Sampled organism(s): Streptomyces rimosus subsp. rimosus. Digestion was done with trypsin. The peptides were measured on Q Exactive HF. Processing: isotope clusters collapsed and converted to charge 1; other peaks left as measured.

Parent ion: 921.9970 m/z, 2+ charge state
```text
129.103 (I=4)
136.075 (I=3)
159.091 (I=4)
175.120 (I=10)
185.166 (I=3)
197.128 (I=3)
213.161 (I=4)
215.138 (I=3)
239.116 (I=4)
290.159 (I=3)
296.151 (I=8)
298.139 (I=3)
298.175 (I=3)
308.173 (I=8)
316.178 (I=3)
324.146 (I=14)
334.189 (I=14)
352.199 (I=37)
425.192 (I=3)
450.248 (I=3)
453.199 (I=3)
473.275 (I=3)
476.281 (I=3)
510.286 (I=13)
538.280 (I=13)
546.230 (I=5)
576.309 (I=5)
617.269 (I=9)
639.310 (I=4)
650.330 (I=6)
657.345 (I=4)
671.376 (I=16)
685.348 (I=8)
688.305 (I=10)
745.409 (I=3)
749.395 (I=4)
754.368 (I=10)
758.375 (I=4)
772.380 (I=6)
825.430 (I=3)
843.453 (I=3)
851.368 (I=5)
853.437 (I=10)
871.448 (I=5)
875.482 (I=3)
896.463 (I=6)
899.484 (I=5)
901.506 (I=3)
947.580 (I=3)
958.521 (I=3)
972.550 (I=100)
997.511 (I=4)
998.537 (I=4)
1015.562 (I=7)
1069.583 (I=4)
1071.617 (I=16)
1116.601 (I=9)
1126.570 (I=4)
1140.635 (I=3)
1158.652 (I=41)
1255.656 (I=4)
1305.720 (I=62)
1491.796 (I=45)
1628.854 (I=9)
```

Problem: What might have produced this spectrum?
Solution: LTHWFSVPSLVTTAQR (0.99)

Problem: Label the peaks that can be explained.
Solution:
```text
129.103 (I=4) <none>
136.075 (I=3) <none>
159.091 (I=4) <immonium W>
175.120 (I=10) <y1>
185.166 (I=3) <internal LV-CO>
197.128 (I=3) <b2-H2O>
213.161 (I=4) <internal LV>
215.138 (I=3) <b2>
239.116 (I=4) <internal TH>
290.159 (I=3) <none>
296.151 (I=8) <internal HW-CO>
298.139 (I=3) <none>
298.175 (I=3) <internal PSL>
308.173 (I=8) <none>
316.178 (I=3) <none>
324.146 (I=14) <internal HW>
334.189 (I=14) <b3-H2O>
352.199 (I=37) <b3>
425.192 (I=3) <internal THW>
450.248 (I=3) <none>
453.199 (I=3) <none>
473.275 (I=3) <none>
476.281 (I=3) <none>
510.286 (I=13) <a4>
538.280 (I=13) <b4>
546.230 (I=5) <none>
576.309 (I=5) <y5>
617.269 (I=9) <none>
639.310 (I=4) <none>
650.330 (I=6) <none>
657.345 (I=4) <none>
671.376 (I=16) <none>
685.348 (I=8) <b5>
688.305 (I=10) <none>
745.409 (I=3) <none>
749.395 (I=4) <none>
754.368 (I=10) <b6-H2O>
758.375 (I=4) <none>
772.380 (I=6) <b6>
825.430 (I=3) <none>
843.453 (I=3) <a7>
851.368 (I=5) <none>
853.437 (I=10) <b7-H2O>
871.448 (I=5) <b7>
875.482 (I=3) <none>
896.463 (I=6) <none>
899.484 (I=5) <none>
901.506 (I=3) <none>
947.580 (I=3) <none>
958.521 (I=3) <none>
972.550 (I=100) <y9>
997.511 (I=4) <none>
998.537 (I=4) <none>
1015.562 (I=7) <none>
1069.583 (I=4) <none>
1071.617 (I=16) <y10>
1116.601 (I=9) <none>
1126.570 (I=4) <none>
1140.635 (I=3) <y11-H2O>
1158.652 (I=41) <y11>
1255.656 (I=4) <none>
1305.720 (I=62) <y12>
1491.796 (I=45) <y13>
1628.854 (I=9) <y14>
```

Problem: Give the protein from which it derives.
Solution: Linear gramicidin synthase subunit D (lgrD5, A0ABY3YZT7), residues 274 to 289.